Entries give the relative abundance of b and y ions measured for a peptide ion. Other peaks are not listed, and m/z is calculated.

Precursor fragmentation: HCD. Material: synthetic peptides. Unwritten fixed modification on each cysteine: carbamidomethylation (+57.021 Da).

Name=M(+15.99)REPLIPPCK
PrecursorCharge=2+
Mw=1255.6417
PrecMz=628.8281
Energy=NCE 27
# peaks
147.113|40 "y1";
304.144|6 "b2";
307.143|22 "y2";
378.707|11 "b6^2";
404.196|77 "y3";
427.234|44 "b7^2";
433.186|20 "b3";
501.249|1000 "y4";
555.775|5 "b9^2";
614.333|22 "y5";
643.323|56 "b5";
756.407|868 "b6";
824.470|15 "y7";
853.460|19 "b7";
953.512|9 "y8";
1110.543|26 "b9"

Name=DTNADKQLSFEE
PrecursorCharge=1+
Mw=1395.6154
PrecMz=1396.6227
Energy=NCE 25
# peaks
331.125|99 "b3";
402.162|214 "b4";
517.189|356 "b5";
645.284|159 "b6";
752.346|124 "y6";
773.342|782 "b7";
880.441|305 "y7";
886.427|1000 "b8";
973.458|426 "b9";
995.468|147 "y8";
1066.505|121 "y9";
1120.527|296 "b10";
1180.548|96 "y10";
1249.570|449 "b11";
1281.596|251 "y11"

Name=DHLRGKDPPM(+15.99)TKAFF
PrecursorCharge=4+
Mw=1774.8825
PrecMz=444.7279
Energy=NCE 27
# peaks
166.086|1000 "y1";
253.093|236 "b2";
274.812|47 "b7^3";
307.163|132 "b8^3";
313.155|84 "y2";
339.514|79 "b9^3";
354.201|147 "b6^2";
366.177|30 "b3";
388.526|24 "b10^3";
411.714|543 "b7^2";
460.241|225 "b8^2";
464.907|60 "b12^3";
477.741|94 "y8^2";
488.586|140 "b13^3";
508.606|106 "y13^3";
508.767|28 "b9^2";
512.287|120 "y4";
522.278|147 "b4";
537.608|154 "b14^3";
582.285|28 "b10^2";
613.334|186 "y5";
632.809|54 "b11^2";
696.856|92 "b12^2";
707.395|58 "b6";
732.375|54 "b13^2";
760.370|62 "y6";
822.422|169 "b7"

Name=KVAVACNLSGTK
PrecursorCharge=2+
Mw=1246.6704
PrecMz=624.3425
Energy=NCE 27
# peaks
147.113|60 "y1";
228.171|189 "b2";
248.160|32 "y2";
299.208|101 "b3";
305.182|68 "y3";
372.197|4 "b7^2";
392.214|91 "y4";
398.276|139 "b4";
425.708|8 "y8^2";
428.739|4 "b8^2";
469.313|62 "b5";
475.242|12 "y9^2";
500.766|4 "b10^2";
505.298|29 "y5";
510.761|13 "y10^2";
551.290|10 "b11^2";
560.295|28 "y11^2";
619.341|69 "y6";
629.344|34 "b6";
743.387|14 "b7";
779.372|198 "y7";
850.409|527 "y8";
856.471|31 "b8";
943.503|33 "b9";
949.477|270 "y9";
1000.524|24 "b10";
1020.514|1000 "y10";
1101.572|50 "b11";
1119.583|351 "y11"

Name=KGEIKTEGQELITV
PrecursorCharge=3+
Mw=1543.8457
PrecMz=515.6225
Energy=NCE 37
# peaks
118.086|624 "y1";
186.124|49 "b2";
219.134|1000 "y2";
315.166|104 "b3";
393.721|13 "b7^2";
422.232|24 "b8^2";
428.250|267 "b4";
486.261|101 "b9^2";
550.783|457 "b10^2";
556.345|96 "b5";
607.325|272 "b11^2";
657.393|47 "b6";
843.457|35 "b8";
971.516|60 "b9";
1100.558|128 "b10";
1213.642|109 "b11"

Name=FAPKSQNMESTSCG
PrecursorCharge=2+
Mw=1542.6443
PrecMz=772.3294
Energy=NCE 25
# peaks
219.113|239 "b2";
236.070|779 "y2";
323.102|422 "y3";
424.150|135 "y4";
444.261|20 "b4";
452.721|16 "b8^2";
511.182|174 "y5";
517.242|75 "b9^2";
531.293|26 "b5";
560.758|48 "b10^2";
611.282|17 "b11^2";
640.224|87 "y6";
659.351|58 "b6";
663.277|1000 "y12^2";
698.795|59 "y13^2";
734.813|27 "b13^2";
771.265|41 "y7";
773.394|71 "b7";
885.308|27 "y8";
904.435|86 "b8";
1013.366|12 "y9";
1033.477|215 "b9";
1100.398|25 "y10";
1120.509|127 "b10";
1221.557|137 "b11";
1228.493|25 "y11";
1308.589|188 "b12";
1325.546|254 "y12"

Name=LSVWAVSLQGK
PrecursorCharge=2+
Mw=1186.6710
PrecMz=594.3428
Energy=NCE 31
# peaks
147.113|20 "y1";
201.123|292 "b2";
204.134|120 "y2";
300.192|59 "b3";
332.193|176 "y3";
444.751|76 "y8^2";
445.277|142 "y4";
486.271|101 "b4";
494.285|24 "y9^2";
532.309|475 "y5";
557.308|77 "b5";
631.377|548 "y6";
656.377|15 "b6";
702.414|1000 "y7";
743.409|7 "b7";
888.494|987 "y8";
987.562|171 "y9";
1074.594|178 "y10"

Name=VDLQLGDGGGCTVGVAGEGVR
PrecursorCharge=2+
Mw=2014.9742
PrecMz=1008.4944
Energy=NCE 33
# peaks
175.119|124 "y1";
215.103|151 "b2";
328.187|256 "b3";
331.209|218 "y3";
456.245|230 "b4";
460.251|20 "y4";
517.273|221 "y5";
569.329|78 "b5";
588.310|448 "y6";
687.378|89 "y7";
744.400|605 "y8";
780.875|23 "y17^2";
843.468|173 "y9";
944.516|210 "y10";
1104.547|101 "y11";
1161.568|168 "y12";
1218.590|187 "y13";
1275.611|591 "y14";
1390.638|266 "y15";
1447.659|1000 "y16";
1560.744|368 "y17"

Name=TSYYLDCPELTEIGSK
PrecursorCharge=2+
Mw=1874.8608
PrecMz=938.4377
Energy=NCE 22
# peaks
147.113|39 "y1";
189.087|38 "b2";
234.145|28 "y2";
291.166|464 "y3";
352.150|369 "b3";
404.250|157 "y4";
515.214|441 "b4";
533.293|139 "y5";
628.298|257 "b5";
634.341|185 "y6";
681.334|57 "y12^2";
743.325|276 "b6";
747.425|110 "y7";
762.866|297 "y13^2";
844.398|399 "y14^2";
903.355|250 "b7";
973.520|1000 "y9";
1129.451|35 "b9";
1133.551|531 "y10";
1242.535|48 "b10";
1248.578|823 "y11";
1343.582|34 "b11";
1361.662|435 "y12";
1472.625|38 "b12";
1524.725|173 "y13";
1585.709|72 "b13"

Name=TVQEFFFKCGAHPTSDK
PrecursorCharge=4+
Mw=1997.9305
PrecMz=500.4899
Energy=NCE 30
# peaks
147.113|554 "y1";
201.123|475 "b2";
274.140|138 "y5^2";
342.669|45 "y6^2";
349.172|61 "y3";
465.556|104 "y12^3";
486.714|136 "y9^2";
514.578|162 "y13^3";
547.272|549 "y5";
550.761|168 "y10^2";
557.593|94 "y14^3";
594.281|1000 "b9^2";
600.279|242 "y15^3";
618.282|151 "b16^3";
624.296|244 "y11^2";
697.830|291 "y12^2";
771.364|373 "y13^2";
812.390|87 "y8";
835.885|97 "y14^2";
972.420|120 "y9"